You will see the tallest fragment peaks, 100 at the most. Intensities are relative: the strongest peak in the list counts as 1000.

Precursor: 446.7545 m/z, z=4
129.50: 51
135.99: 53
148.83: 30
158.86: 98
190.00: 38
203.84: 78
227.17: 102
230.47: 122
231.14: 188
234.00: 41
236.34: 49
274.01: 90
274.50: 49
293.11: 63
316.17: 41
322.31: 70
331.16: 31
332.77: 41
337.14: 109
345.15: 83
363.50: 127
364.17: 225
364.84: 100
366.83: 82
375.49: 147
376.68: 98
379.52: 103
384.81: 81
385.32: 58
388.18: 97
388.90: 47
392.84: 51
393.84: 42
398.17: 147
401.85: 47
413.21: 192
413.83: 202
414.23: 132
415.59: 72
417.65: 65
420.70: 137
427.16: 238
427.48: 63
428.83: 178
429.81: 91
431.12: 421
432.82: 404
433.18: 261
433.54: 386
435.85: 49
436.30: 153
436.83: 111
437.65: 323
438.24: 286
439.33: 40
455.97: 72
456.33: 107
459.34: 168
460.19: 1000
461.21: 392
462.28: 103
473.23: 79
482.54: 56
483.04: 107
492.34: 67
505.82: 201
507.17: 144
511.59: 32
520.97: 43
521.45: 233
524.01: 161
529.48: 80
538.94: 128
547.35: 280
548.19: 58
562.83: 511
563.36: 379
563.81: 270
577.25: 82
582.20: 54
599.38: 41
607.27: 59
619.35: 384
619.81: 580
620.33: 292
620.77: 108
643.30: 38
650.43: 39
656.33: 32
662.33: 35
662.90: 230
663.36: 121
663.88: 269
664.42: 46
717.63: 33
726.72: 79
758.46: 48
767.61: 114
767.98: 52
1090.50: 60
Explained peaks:
  460.19 y4
  619.81 b11(2+)
  562.83 b10(2+)
  461.21 y4 13C
  437.65 y8(2+)
  547.35 y5
  662.90 b12(2+)
  388.18 y7(2+)
  345.15 b3-H2O or y3-H2O
  473.23 y9(2+)
  455.97 b8(2+)
  548.19 y5 13C
  135.99 imm. Y
  234.00 y2
Top candidate: AYKHILIAVDLSPESK
Confidence: 0.99
Modified residues: none
Calculated monoisotopic mass: 1782.9880 Da
Share of listed intensity explained: 27%
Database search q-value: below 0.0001
Protein match: Universal stress protein A (uspA, P0AED2)
Species: Escherichia coli
Neutral mass: 1782.989 Da

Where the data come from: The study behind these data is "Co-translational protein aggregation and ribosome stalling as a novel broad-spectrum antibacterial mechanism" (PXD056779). Organism of origin: Escherichia coli. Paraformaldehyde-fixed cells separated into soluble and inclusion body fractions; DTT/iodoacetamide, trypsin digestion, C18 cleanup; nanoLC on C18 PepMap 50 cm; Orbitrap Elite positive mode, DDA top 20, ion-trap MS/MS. Sample details: material: cells. Digest: trypsin. Measurements were performed with LTQ Orbitrap Elite as the instrument. The fragment scans are low resolution (about ±0.5 m/z).